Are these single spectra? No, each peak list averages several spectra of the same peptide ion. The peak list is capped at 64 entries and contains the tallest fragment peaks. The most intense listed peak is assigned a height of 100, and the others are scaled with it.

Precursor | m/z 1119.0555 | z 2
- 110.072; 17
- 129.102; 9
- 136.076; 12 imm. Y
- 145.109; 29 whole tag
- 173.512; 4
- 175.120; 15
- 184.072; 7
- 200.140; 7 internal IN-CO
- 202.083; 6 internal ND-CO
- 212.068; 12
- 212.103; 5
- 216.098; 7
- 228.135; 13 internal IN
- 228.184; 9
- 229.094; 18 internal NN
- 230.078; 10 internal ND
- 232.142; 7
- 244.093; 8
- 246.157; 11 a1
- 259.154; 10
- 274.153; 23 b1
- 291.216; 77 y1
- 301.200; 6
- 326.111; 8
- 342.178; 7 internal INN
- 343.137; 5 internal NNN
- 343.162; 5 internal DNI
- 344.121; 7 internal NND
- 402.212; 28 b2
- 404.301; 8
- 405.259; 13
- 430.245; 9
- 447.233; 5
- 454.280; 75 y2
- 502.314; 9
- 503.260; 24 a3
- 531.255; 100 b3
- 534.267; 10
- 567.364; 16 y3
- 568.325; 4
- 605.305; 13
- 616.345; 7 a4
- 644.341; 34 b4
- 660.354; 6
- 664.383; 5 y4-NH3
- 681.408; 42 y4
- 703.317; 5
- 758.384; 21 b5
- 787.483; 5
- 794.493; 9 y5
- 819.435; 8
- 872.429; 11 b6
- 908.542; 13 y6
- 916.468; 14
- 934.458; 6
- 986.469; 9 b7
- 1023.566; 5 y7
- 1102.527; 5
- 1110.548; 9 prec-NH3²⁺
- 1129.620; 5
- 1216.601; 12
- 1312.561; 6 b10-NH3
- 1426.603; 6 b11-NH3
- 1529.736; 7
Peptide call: [iTRAQ4plex]-EQEINNNNNDNINIYK[iTRAQ4plex]
Estimated confidence: high, 99%
Molecular formula: C88[13C]6H149N27[15N]2O34
Monoisotopic mass: 2236.0964 Da
Cleavages seen: 14 of 15
Stretches of unproven order: none

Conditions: The sample derives from Plasmodium falciparum. The fragmentation method was HCD.